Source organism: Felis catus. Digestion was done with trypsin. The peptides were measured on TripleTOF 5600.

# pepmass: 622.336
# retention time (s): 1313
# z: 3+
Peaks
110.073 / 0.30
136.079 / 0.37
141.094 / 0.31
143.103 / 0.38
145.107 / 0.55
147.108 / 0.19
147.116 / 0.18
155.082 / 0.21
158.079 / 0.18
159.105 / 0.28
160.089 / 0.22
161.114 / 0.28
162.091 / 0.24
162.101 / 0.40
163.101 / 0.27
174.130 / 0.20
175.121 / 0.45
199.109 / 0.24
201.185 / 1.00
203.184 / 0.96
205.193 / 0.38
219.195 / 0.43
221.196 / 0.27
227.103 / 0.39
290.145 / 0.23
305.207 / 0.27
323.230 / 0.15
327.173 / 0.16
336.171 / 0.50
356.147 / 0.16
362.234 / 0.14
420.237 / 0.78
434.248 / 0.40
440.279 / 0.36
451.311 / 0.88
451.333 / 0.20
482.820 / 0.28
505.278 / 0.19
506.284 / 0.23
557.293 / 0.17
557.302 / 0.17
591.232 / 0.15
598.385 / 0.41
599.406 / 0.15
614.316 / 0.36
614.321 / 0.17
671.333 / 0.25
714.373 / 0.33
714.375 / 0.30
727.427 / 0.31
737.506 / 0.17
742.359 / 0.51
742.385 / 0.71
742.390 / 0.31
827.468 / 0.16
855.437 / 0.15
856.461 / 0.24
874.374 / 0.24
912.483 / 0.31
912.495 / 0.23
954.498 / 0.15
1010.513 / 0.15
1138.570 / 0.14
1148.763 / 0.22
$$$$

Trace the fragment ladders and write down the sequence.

The neutral mass of the precursor (m/z 622.336, 3+) is 1863.986 Da.

y-ion series, C-terminus onward, starting at 19.018 (water plus a proton):
y1 451.311: +432.293 = K(+304.21)
y2 598.385: +147.074 = F
y3 727.427: +129.042 = E
y4 856.461: +129.034 = E
Remaining mass between the last y ion and MH+: 1008.53 = a gap, left open

From the N-terminus, the b series, with one proton (1.007) as its origin:
b1 420.237: +419.230 = D with the terminal +304.21
b2 557.302: +137.065 = H
b3 614.321: +57.019 = G
b4 671.333: +57.012 = G
b5 742.385: +71.052 = A
b7 912.483: +170.098 = a gap consistent with A + V, or G + L/I
b9 1138.570: +226.087 = a gap consistent with E + P
Final b -> MH+ less water: 708.41 = a gap, left open

From b 912.483, y 856.461 and the neutral mass: 97.06 = P

These singly charged ions give only part of the sequence: [+304.2054]-DHGGA{170.098}PEEFK[+304.2054].

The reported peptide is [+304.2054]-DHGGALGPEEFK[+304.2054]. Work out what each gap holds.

170.098: LG, 170.106 by calculation
The peptide's calculated mass is 1863.994 Da.

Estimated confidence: very high, 99%
Assigned peaks: 110.073 Imm-H, 327.173 b_4-H2O++, 336.171 b_4++, 356.147 int(PEE), 420.237 b_1, 451.311 y_1, 505.278 b_8++, 557.302 b_2, 598.385 y_2, 614.321 b_3, 671.333 b_4, 714.375 y_11-H2O++, 727.427 y_3, 742.385 b_5, 856.461 y_4, 912.483 b_7, 1138.570 b_9